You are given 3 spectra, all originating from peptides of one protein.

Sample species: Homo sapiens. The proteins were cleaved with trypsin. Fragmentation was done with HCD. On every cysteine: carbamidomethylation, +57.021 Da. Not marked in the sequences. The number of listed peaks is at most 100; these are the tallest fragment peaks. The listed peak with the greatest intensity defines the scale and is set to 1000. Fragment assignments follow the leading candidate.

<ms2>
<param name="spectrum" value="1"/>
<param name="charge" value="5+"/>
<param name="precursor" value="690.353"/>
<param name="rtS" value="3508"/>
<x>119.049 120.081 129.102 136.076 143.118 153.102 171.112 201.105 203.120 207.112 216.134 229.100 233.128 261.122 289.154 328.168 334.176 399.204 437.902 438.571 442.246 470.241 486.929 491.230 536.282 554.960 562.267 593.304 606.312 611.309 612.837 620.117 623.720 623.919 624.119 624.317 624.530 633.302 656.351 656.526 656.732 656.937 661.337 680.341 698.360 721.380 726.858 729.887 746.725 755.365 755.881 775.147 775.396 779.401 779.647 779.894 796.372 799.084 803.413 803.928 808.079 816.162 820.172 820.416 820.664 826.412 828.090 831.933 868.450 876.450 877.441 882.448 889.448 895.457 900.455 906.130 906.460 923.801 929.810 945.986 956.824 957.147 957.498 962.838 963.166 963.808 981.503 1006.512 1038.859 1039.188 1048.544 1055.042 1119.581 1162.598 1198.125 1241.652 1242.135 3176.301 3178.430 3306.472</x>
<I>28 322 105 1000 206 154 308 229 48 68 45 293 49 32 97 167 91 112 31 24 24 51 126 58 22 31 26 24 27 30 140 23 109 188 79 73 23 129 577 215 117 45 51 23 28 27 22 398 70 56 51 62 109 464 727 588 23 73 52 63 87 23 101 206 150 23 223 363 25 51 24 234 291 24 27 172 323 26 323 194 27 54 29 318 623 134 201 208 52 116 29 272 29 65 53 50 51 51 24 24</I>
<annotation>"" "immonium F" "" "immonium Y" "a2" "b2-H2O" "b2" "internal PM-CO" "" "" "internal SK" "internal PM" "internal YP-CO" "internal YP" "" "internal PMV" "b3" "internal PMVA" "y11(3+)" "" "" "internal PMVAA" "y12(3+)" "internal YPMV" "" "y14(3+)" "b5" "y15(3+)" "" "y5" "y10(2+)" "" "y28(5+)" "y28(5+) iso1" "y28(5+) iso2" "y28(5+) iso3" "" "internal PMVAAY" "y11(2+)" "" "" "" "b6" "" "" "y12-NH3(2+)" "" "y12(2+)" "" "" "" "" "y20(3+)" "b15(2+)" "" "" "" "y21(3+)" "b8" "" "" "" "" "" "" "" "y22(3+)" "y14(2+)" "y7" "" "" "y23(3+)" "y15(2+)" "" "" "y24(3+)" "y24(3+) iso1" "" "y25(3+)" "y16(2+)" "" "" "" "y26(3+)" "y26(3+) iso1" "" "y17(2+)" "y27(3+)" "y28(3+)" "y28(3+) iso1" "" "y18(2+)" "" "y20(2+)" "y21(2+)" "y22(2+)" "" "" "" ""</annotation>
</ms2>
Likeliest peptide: VAYPMVAAYSASKFALDGFFSSIRKEYSVSR
ID confidence: 0.99

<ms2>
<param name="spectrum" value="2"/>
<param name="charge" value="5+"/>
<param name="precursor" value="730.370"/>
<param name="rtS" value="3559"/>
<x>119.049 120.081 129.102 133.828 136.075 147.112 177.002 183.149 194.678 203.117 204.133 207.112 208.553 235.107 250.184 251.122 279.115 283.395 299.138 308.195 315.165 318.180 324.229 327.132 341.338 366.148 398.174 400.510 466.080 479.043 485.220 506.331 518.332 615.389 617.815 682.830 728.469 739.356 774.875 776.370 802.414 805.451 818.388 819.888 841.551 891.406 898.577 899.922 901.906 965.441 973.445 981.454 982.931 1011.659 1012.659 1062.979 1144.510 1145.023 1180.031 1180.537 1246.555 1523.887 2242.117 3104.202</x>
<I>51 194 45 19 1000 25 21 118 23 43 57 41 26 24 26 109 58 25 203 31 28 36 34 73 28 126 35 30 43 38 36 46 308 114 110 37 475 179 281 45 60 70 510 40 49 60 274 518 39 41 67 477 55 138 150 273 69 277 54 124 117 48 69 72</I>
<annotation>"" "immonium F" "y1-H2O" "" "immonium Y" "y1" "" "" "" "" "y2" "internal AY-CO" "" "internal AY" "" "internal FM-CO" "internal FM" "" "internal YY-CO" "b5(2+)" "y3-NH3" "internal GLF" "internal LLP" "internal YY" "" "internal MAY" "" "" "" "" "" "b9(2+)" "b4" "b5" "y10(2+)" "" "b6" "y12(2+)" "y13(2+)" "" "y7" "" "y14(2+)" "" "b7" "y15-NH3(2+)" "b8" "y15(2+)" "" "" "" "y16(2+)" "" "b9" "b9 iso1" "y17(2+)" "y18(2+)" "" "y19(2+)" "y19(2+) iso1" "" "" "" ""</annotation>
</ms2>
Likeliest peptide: KYLLPILGLFMAYYYYSANEEFRPEMLQGK
ID confidence: 0.99

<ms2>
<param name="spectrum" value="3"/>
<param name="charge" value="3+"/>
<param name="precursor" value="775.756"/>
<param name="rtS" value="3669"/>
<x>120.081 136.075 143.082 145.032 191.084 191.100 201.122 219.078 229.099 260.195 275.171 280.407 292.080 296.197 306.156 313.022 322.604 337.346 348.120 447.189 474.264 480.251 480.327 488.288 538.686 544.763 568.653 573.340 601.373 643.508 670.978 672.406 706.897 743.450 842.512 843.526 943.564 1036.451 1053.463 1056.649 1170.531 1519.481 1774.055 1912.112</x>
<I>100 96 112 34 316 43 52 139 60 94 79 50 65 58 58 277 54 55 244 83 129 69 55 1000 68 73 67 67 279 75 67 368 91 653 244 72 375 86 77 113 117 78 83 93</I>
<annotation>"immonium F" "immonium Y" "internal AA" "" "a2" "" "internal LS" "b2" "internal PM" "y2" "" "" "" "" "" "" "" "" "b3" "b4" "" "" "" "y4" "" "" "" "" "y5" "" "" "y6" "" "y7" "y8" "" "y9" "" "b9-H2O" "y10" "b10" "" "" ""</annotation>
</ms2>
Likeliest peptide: SMEVNFLSYVVLTVAALPMLK
ID confidence: 0.99

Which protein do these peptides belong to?
11-beta-hydroxysteroid dehydrogenase 1 (HSD11B1, P28845).

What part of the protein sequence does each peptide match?
KYLLPILGLFMAYYYYSANEEFRPEMLQGK (6-35), SMEVNFLSYVVLTVAALPMLK (139-159), VAYPMVAAYSASKFALDGFFSSIRKEYSVSR (175-205).

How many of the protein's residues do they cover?
28% coverage, from 82 of 292 residues.